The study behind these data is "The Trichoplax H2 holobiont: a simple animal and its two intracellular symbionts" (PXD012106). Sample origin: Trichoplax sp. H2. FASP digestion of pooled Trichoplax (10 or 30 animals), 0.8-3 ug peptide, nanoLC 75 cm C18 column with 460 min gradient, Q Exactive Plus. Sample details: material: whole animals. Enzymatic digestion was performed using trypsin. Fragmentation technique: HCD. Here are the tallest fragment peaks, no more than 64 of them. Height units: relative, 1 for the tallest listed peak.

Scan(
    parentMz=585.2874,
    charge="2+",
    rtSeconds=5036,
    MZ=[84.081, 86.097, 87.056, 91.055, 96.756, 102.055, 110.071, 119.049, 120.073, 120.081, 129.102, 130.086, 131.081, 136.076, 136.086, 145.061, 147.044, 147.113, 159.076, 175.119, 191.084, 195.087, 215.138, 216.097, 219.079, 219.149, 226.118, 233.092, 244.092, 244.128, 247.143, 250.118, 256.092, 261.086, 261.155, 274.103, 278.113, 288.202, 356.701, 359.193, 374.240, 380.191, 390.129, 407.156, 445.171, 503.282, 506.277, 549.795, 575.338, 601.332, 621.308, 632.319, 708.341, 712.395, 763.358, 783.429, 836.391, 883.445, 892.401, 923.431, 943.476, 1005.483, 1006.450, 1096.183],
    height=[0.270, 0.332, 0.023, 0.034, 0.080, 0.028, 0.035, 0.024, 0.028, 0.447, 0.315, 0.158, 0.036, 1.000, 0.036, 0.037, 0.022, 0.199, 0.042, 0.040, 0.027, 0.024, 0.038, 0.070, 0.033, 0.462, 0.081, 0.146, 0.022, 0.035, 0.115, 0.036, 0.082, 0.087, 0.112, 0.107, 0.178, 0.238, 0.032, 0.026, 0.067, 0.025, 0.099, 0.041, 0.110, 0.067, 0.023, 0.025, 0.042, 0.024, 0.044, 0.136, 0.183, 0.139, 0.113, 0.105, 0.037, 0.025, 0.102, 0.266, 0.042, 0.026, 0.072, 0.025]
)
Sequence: FVSGASGGGAGFR
Confidence: 90%
Could also be: none found
Calculated monoisotopic mass: 1168.5625 Da | Explained intensity: 26% | Cleavages seen: 5 of 12 | Order not fixed by the main ion series: F1-V2, G4-A5, G7-F12
Ion assignments: 120.08 [imm. F] | 175.12 [y(1)+] | 216.10 [SGA internal] | 219.15 [a(2)+] | 226.12 [VSG-H2O internal] | 244.13 [VSG internal] | 247.14 [b(2)+] | 621.31 [y(7)+] | 708.34 [y(8)+] | 836.39 [y(10)+] | 923.43 [y(11)+]
Probably mixed in: YNEMEELNK (2+, m/z 585.26): 147.11 [y(1)+] | 261.16 [y(2)+] | 278.11 [b(2)+] | 374.24 [y(3)+] | 407.16 [b(3)+] | 503.28 [y(4)+] | 632.32 [y(5)+] | 763.36 [y(6)+] | 892.40 [y(7)+] | 1006.45 [y(8)+]